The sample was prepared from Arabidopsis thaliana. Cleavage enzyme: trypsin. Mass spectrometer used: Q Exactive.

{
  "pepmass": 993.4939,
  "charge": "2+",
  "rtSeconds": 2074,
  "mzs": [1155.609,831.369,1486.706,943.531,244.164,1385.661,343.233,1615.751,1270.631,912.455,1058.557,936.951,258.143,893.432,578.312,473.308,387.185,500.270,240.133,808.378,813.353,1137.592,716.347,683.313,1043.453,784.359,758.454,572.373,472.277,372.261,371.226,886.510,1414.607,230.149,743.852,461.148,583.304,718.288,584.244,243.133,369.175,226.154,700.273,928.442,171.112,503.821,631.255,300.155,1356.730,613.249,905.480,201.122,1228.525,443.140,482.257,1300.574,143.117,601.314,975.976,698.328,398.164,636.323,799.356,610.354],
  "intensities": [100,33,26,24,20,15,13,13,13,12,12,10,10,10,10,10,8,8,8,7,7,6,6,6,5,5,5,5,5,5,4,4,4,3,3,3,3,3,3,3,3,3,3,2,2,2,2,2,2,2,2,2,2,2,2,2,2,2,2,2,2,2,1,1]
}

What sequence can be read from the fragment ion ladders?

Precursor neutral mass is 1984.973 Da (m/z 993.4939, charge state 2+).

y series, read from the C-terminus, starting from water plus a proton (19.018):
y2 244.164: +225.146 = tentatively K + P, order unknown
y3 372.261: +128.097 = K
y4 473.308: +101.047 = T
y5 572.373: +99.065 = V
y6 758.454: +186.081 = W
y? 886.510: +128.056 = tentatively Q, or A + G, order unknown
y? 943.531: +57.021 = G
y? 1058.557: +115.026 = possibly D
y? 1155.609: +97.052 = P
y? 1270.631: +115.022 = D
y? 1385.661: +115.030 = D
y? 1486.706: +101.045 = T
y? 1615.751: +129.045 = E
Going from the last y ion to the whole peptide (MH+): 370.23 = a gap that this step does not resolve

b ladder as read from the N-terminus, with a proton (1.007) as the base:
b2 201.122: +200.115 = tentatively L/I + S, or T + V, order unknown
b3 258.143: +57.021 = G
b4 371.226: +113.083 = L/I
b5 500.270: +129.044 = E
b6 601.314: +101.044 = T
b7 716.347: +115.033 = D
b8 831.369: +115.022 = D
b10 1043.453: +212.084 = tentatively D + P, order unknown
b? 1228.525: +185.072 = tentatively A + N, or G + Q, order unknown
b? 1414.607: +186.082 = W

Result: <200.115>GLETDDP<115.026>G<128.056>WVTK<225.146>, incomplete where a mass is shown. Any L could be I.

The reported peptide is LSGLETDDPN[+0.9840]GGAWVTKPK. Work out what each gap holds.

Gap 200.115 -> LS (200.116)
Gap 115.026 -> N[+0.9840] (115.027)
Gap 128.056 -> GA (128.059)
Gap 225.146 -> PK (225.148)
The whole peptide comes to 1984.974 Da, against 1984.973 measured.

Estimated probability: 0.99
Interpreted peaks:
  244.164 y2
  372.261 y3
  473.308 y4
  572.373 y5
  758.454 y6
  886.510 y8
  943.531 y9
  1058.557 y10
  1155.609 y11
  578.312 y11^2
  1270.631 y12
  1385.661 y13
  1486.706 y14
  743.852 y14^2
  1615.751 y15
  808.378 y15^2
  893.432 y17^2
  936.951 y18^2
  201.122 b2
  258.143 b3
  371.226 b4
  500.270 b5
  601.314 b6
  716.347 b7
  831.369 b8
  1043.453 b10
  1228.525 b13
  1414.607 b14
  226.154 y2-H2O
  1137.592 y11-H2O
  928.442 y18-NH3^2
  240.133 b3-H2O
  482.257 b5-H2O
  583.304 b6-H2O
  698.328 b7-H2O
  813.353 b8-H2O
  230.149 a3
  343.233 a4
  472.277 a5
  143.117 internal-GL-CO
  171.112 internal-GL
  243.133 internal-LE
  300.155 internal-GLE
  387.185 internal-SGLE
  398.164 internal-PN[+0.9840]GGA
  443.140 internal-DDPN[+0.9840]
  461.148 internal-ETDD
  584.244 internal-PN[+0.9840]GGAW